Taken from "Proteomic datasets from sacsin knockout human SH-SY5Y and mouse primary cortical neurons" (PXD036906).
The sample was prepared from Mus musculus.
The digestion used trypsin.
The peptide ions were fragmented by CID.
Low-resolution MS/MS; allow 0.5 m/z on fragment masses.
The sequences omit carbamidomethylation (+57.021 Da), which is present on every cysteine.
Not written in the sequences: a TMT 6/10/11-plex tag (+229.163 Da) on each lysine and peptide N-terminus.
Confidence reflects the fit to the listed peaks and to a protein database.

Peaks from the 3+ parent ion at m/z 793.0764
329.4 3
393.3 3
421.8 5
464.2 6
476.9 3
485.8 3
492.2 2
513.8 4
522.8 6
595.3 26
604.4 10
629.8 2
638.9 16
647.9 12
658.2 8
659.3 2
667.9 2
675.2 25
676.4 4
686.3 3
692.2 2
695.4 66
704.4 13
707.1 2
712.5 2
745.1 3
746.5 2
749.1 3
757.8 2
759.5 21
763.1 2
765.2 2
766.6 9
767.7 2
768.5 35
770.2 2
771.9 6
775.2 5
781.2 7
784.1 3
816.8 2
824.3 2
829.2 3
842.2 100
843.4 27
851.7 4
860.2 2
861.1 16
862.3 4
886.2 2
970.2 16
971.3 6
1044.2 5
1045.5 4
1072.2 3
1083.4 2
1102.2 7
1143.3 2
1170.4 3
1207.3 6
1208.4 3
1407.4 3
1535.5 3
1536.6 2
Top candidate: YAPNPGGGTYSLQPSPCLLR
Match confidence: confident
Also possible: none in contention
Modified residues: only the fixed ones
Chemical formula: C103[13C]4H166N27[15N]O31S
Monoisotopic mass: 2376.2099 Da
Mass error: -1.1 ppm
Intensity explained: 77%
Cleavages seen: 11 of 19
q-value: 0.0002
Protein match: Rho GTPase-activating protein 39 (Arhgap39, P59281)
Protein positions: 414-433
Fragment matches: 842.2 y7, 695.4 b12-H2O^2, 768.5 b13^2, 843.4 y7+i, 595.3 b10-H2O^2, 675.2 b4, 759.5 b13-H2O^2, 970.2 y8, 638.9 b11-H2O^2, 704.4 b12^2, 647.9 b11^2, 604.4 b10^2, 1102.2 b19^2, 971.3 y8+i, 1207.3 b10, 464.2 b2, 1044.2 b9, 421.8 y7^2, 485.8 y8^2, 1535.5 b13, 1170.4 y10, 829.2 b6, 745.1 y6, 1208.4 b10+i, 1407.4 b12, 1083.4 y9, 886.2 b7, 1536.6 b13+i